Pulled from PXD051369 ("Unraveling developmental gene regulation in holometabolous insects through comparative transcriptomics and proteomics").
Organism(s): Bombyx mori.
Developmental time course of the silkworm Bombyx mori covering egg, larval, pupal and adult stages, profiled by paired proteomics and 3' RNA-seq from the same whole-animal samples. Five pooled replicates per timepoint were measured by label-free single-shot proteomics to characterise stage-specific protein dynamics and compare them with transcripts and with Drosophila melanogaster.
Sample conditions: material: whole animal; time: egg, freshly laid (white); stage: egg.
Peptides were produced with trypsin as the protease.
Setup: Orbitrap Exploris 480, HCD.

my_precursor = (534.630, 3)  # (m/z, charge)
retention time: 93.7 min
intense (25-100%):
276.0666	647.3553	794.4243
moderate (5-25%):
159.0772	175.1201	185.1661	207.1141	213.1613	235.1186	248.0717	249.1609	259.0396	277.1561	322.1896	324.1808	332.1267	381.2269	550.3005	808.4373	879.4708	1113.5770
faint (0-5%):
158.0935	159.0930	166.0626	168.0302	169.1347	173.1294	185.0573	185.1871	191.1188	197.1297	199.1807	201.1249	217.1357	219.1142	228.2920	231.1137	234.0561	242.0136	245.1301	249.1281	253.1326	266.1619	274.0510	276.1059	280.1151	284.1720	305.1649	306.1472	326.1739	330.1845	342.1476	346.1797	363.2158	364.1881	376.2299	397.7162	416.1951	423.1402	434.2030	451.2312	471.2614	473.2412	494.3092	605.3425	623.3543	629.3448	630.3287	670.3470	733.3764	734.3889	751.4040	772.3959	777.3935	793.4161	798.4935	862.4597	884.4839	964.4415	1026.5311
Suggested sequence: VLYISFAGQELPHK (99%)
Modified residues: none; Elemental formula: C76H116N18O20; Theoretical neutral mass: 1600.8613 Da; Intensity explained: 22%; Cleavages seen: 11 of 13; Species: Bombyx mori
Fragment assignments:
284.1720  y2
381.2269  y3
191.1188  y3^2
494.3092  y4
623.3543  y5
751.4040  y6
808.4373  y7
879.4708  y8
1026.5311  y9
1113.5770  y10
213.1613  b2
376.2299  b3
266.1619  y2-18
363.2158  y3-18
605.3425  y5-18
734.3889  y6-17
862.4597  y8-17
185.1661  a2
306.1472  int. SFA
346.1797  int. YIS-18
364.1881  int. YIS
Probable co-eluting peptide: DC(cam)FPVEFR/2 at m/z 535.25, with y1 175.1201, b2 276.0666, y2 322.1896, y3 451.2312, y4 550.3005, y5 647.3553, y6 794.4243